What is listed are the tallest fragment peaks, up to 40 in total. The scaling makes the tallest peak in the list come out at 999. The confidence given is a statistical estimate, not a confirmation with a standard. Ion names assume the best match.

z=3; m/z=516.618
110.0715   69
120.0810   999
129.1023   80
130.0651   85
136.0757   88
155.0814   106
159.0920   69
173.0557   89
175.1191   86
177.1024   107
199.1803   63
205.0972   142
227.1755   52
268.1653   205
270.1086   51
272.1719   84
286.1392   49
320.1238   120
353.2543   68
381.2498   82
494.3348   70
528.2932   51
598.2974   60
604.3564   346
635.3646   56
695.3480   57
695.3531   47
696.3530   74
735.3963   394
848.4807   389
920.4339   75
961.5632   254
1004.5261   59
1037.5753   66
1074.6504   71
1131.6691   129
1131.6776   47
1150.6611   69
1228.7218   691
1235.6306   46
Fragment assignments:
120.0810,immonium F
155.0814,internal PG
173.0557,internal GD
175.1191,y1
177.1024,a2
199.1803,internal LL-CO
205.0972,b2
227.1755,internal LL
268.1653,internal PGL
270.1086,internal GDP
272.1719,y2
320.1238,b3
381.2498,internal PGLL
494.3348,internal PGLLL
604.3564,y5
735.3963,y6
848.4807,y7
961.5632,y8
1074.6504,y9
1131.6691,y10
1228.7218,y11
Candidate: FGDPGLLLMGFKPR
Posterior probability: 0.99
Mods: none
Calculated monoisotopic mass: 1546.8330 Da
Share of listed intensity explained: 79%
Protein: DNA helicase (NEMVEDRAFT_v1g238226, A7RH48)
Position in protein: 337-350
Organism: Nematostella vectensis
Precursor neutral mass: 1546.832 Da
Residues whose order the peaks leave open: F1-G2, G10-K12

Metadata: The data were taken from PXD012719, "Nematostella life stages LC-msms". Sample source (organism): Nematostella vectensis. The protein sample was treated with trypsin for digestion. Run on Q Exactive. Where isotope peaks gave a fragment's charge, it was converted to its singly charged m/z.